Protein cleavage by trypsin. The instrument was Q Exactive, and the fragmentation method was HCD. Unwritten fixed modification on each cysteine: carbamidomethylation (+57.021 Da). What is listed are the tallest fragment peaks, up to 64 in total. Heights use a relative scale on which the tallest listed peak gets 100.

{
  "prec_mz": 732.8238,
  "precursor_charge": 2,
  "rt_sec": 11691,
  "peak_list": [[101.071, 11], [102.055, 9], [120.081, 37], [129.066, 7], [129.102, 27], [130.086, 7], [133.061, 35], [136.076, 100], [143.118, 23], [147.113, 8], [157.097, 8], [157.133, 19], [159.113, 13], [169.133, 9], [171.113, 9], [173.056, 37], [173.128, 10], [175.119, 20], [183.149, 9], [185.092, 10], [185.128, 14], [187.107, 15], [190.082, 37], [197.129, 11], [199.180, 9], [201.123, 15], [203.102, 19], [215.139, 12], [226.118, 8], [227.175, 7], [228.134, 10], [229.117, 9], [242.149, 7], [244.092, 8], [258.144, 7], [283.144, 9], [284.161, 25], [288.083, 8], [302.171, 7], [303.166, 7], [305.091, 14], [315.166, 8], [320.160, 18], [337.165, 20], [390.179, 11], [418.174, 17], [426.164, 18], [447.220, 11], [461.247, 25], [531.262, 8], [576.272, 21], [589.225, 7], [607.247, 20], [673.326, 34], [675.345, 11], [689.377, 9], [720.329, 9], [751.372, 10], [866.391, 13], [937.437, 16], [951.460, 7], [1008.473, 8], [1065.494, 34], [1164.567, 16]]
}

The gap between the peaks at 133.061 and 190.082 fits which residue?
Delta = 57.021; match: glycine (G) (residue mass 57.021).

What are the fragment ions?
120.081	Imm-F
129.102	a2
133.061	y1
136.076	Imm-Y
157.097	b2
173.056	y2-NH3
190.082	y2
228.134	internal GLG
258.144	internal SGL
303.166	y3
305.091	internal CSG
315.166	internal SGLG
320.160	b3
418.174	internal ICSG
426.164	internal YFD
447.220	y5
589.225	internal YFDY
607.247	y6
720.329	y7

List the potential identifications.
GVYFDYICSGLGN, secure

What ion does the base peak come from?
For m/z 136.076, the assignment is Imm-Y: the immonium ion of tyrosine.